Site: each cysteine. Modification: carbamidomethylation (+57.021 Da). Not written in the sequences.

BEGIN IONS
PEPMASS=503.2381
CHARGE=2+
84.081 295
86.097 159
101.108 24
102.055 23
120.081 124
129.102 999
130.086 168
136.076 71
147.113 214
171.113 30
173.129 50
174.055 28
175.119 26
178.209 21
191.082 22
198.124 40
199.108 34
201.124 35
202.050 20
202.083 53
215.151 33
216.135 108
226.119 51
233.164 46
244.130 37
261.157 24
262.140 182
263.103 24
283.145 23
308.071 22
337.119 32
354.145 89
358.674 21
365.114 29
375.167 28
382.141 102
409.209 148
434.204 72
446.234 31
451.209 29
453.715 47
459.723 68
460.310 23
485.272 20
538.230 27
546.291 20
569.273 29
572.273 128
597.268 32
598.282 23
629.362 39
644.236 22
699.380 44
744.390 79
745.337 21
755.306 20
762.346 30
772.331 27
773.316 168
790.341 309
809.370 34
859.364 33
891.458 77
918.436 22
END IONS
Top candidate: no peptide assigned
Observed mass: 1004.462 Da

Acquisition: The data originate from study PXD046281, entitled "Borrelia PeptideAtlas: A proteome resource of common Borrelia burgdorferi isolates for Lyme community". Species sampled: Borreliella burgdorferi. Sample conditions: run type: fraction series; strain: B31-5A4; extract: total proteome, high pH reversed-phase fractionation; fraction: fraction 7.